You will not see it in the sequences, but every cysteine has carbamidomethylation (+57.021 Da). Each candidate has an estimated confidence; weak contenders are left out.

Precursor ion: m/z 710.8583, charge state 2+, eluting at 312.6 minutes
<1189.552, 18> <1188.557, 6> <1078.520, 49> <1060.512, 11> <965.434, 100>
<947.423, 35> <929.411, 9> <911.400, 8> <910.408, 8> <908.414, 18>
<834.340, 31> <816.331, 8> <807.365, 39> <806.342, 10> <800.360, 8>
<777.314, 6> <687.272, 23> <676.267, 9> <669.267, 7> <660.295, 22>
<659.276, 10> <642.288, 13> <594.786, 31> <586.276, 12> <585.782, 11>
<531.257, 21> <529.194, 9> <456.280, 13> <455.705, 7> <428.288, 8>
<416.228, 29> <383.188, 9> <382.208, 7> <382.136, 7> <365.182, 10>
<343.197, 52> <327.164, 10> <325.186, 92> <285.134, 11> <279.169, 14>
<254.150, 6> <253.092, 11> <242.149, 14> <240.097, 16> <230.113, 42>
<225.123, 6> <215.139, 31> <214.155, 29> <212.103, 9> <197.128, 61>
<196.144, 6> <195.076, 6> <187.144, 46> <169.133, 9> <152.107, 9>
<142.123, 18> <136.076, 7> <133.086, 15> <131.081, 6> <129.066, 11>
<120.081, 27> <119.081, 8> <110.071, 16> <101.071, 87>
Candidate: LTQLGTFEDHFL (prob. 0.99)
Elemental formula: C66H97N15O20; Calculated mass: 1419.7034 Da; Precursor mass error: -1.0 ppm; Bonds covered: 9 of 11; From protein: Epidermal growth factor receptor (EGFR, P00533); Species: Homo sapiens; Precursor neutral mass: 1419.702 Da; Order not fixed by the main ion series: L1-T2, F11-L12
Labelled peaks: 279.169 (y2 +FL), 416.228 (y3 +H), 531.257 (y4 +D), 660.295 (y5 +E), 807.365 (y6 +F), 908.414 (y7 +T), 965.434 (y8 +G), 1078.520 (y9 +L), 215.139 (b2 +LT), 343.197 (b3 +Q), 456.280 (b4 +L), 642.288 (y5-H2O), 947.423 (y8-H2O), 1060.512 (y9-H2O), 1188.557 (y10-H2O), 1189.552 (y10-NH3), 594.786 (y10-H2O++), 197.128 (b2-H2O), 325.186 (b3-H2O), 187.144 (a2), 428.288 (a4), 212.103 (internal TQ-H2O), 214.155 (internal QL-CO), 230.113 (internal TQ), 242.149 (internal QL), 253.092 (internal DH), 285.134 (internal HF), 382.136 (internal EDH), 101.071 (imm(Q)), 110.071 (imm(H)), 120.081 (imm(F))

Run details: Origin (species): Homo sapiens. Sample details: extract: multidrug inhibitor bead kinase enrichment; method: 2 m monolithic silica-C18 column, Q Exactive. Ion dissociation was performed by HCD.